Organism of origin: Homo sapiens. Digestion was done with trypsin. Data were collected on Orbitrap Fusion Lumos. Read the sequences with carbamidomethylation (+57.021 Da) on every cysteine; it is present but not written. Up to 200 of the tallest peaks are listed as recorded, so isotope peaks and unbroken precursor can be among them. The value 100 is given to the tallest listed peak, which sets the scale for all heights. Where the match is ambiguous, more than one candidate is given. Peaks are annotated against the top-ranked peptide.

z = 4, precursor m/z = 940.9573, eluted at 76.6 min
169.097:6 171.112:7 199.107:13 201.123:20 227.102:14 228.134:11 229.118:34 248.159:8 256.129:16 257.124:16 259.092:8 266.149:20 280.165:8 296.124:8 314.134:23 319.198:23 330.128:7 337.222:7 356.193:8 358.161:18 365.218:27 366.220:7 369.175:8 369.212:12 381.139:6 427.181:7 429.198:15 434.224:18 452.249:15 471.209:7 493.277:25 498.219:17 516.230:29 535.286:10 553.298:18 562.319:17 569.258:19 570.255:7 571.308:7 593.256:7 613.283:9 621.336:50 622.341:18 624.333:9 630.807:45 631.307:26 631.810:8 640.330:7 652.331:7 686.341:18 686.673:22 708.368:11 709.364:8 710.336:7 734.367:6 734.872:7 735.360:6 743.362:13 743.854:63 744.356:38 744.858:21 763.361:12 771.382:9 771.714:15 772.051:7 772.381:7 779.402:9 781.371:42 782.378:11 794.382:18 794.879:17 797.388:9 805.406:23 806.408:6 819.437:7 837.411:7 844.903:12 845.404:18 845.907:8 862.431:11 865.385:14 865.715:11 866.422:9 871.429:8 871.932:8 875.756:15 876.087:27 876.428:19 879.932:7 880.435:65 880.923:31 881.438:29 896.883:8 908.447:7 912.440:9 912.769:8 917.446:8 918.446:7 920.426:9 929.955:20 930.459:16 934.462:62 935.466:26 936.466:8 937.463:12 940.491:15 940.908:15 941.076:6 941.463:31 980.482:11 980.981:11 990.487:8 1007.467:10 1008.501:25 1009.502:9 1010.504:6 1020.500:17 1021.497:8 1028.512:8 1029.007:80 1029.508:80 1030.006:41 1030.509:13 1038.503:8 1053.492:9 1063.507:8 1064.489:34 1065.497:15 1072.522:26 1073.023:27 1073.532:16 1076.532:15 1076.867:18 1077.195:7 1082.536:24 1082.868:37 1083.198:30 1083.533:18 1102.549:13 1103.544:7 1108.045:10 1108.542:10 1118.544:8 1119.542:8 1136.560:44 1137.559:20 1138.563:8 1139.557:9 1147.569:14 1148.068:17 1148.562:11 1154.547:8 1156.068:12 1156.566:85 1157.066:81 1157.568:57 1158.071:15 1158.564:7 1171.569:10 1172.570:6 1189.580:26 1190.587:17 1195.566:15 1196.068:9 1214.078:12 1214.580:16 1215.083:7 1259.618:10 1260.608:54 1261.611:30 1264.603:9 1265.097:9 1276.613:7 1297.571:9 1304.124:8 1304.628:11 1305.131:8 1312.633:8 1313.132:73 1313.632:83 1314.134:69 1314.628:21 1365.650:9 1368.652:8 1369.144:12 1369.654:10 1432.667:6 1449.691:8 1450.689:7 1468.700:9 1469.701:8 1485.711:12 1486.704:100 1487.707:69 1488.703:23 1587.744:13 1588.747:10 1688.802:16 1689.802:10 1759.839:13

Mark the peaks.
y2: 248.159
y3: 319.198
y4: 434.224
y5: 562.319
y7: 734.367
y8: 805.406
y9: 920.426
y10: 1007.467
y11: 1064.489
y13: 1260.608
y13²⁺: 630.807
y15: 1486.704
y15²⁺: 743.854
y16: 1587.744
y16²⁺: 794.382
y17: 1688.802
y17²⁺: 844.903
y18: 1759.839
y19²⁺: 929.955
y20²⁺: 980.482
y21²⁺: 1029.007
y21³⁺: 686.341
y22²⁺: 1072.522
y23²⁺: 1108.045
y24²⁺: 1156.566
y24³⁺: 771.382
y25²⁺: 1214.078
y26²⁺: 1264.603
y27²⁺: 1313.132
y27³⁺: 875.756
y33³⁺: 1082.536
b2: 229.118
b3: 358.161
b4: 429.198
b5: 516.230
b6: 613.283
b7: 710.336
b8: 781.371
b9: 880.435
b10: 1008.501
b11: 1136.560
b14: 1449.691
y15-H2O: 1468.700
y21-NH3²⁺: 1020.500
y22-H2O²⁺: 1063.507
y24-H2O²⁺: 1147.569
y27-H2O²⁺: 1304.124
y28-NH3²⁺: 1368.652
b5-H2O: 498.219
b8-H2O: 763.361
b9-H2O: 862.431
b10-H2O: 990.487
b11-H2O: 1118.544
b14-NH3: 1432.667
a2: 201.123
internal PA: 169.097
internal AV: 171.112
internal PT: 199.107
internal PE: 227.102
internal VQ: 228.134
internal ASP: 256.129
internal QQ: 257.124
internal EE: 259.092
internal PPA: 266.149
internal PTD-H2O: 296.124
internal PTD: 314.134
internal EEA: 330.128
internal VQQ: 356.193
internal PPAV: 365.218
internal PTVA: 369.212
internal PPAVQ: 493.277
internal PASPTV: 553.298
internal PTDPAS: 569.258
internal PTVATT: 571.308
internal PPAVQQ: 621.336
internal PPAV iso1: 366.220
internal PPAVQQ iso1: 622.341
y13²⁺ iso1: 631.307
y13²⁺ iso2: 631.810
y21³⁺ iso1: 686.673
y15²⁺ iso1: 744.356
y15²⁺ iso2: 744.858
y24³⁺ iso1: 771.714
y24³⁺ iso2: 772.051
y24³⁺ iso3: 772.381
b8 iso1: 782.378
y16²⁺ iso1: 794.879
y8 iso1: 806.408
y17²⁺ iso1: 845.404
y17²⁺ iso2: 845.907
y27³⁺ iso1: 876.087
y27³⁺ iso2: 876.428
b9 iso1: 881.438
y19²⁺ iso1: 930.459
y20²⁺ iso1: 980.981
b10 iso1: 1009.502
b10 iso2: 1010.504
y21²⁺ iso1: 1029.508
y21²⁺ iso2: 1030.006
y21²⁺ iso3: 1030.509
y11 iso1: 1065.497
y22²⁺ iso1: 1073.023
y22²⁺ iso2: 1073.532
y33³⁺ iso1: 1082.868
y33³⁺ iso2: 1083.198
y33³⁺ iso3: 1083.533
y23²⁺ iso1: 1108.542
b11-H2O iso1: 1119.542
b11 iso1: 1137.559
b11 iso2: 1138.563
b11 iso3: 1139.557
y24-H2O²⁺ iso1: 1148.068
y24-H2O²⁺ iso2: 1148.562
y24²⁺ iso1: 1157.066
y24²⁺ iso2: 1157.568
y24²⁺ iso3: 1158.071
y25²⁺ iso1: 1214.580
y25²⁺ iso2: 1215.083
y13 iso1: 1261.611
y26²⁺ iso1: 1265.097
y27-H2O²⁺ iso1: 1304.628
y27-H2O²⁺ iso2: 1305.131
y27²⁺ iso1: 1313.632
y27²⁺ iso2: 1314.134
y27²⁺ iso3: 1314.628
y28-NH3²⁺ iso1: 1369.144
y28-NH3²⁺ iso2: 1369.654
b14 iso1: 1450.689
y15-H2O iso1: 1469.701
y15 iso1: 1487.707
y15 iso2: 1488.703
y16 iso1: 1588.747
y17 iso1: 1689.802

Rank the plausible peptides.
  VEEASPPAVQQPTDPASPTVATTPEPVGSDAGDKN[+0.9840]ATK (confidence 98%)

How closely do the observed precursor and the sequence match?
Expected m/z 940.9563; deviation +1.0 ppm.